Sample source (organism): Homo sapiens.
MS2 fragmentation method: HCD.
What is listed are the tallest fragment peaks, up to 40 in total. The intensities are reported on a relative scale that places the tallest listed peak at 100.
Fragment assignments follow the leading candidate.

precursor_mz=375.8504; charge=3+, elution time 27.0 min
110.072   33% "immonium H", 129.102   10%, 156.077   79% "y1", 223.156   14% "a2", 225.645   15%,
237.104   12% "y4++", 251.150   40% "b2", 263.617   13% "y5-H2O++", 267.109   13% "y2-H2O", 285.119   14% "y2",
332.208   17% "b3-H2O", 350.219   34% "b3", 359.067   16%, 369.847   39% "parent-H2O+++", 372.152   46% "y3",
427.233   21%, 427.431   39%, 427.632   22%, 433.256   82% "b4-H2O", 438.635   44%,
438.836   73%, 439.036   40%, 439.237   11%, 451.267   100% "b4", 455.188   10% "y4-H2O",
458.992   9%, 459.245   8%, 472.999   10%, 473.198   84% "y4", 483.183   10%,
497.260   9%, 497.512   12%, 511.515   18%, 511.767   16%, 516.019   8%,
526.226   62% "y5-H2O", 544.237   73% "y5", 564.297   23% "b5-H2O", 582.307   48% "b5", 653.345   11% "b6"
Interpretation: HLVTMATSEH, very high, 99%
Calculated mass: 1124.5284 Da; Precursor error: +0.8 ppm; Source protein: Rap1 GTPase-GDP dissociation stimulator 1 (RAP1GDS1, P52306)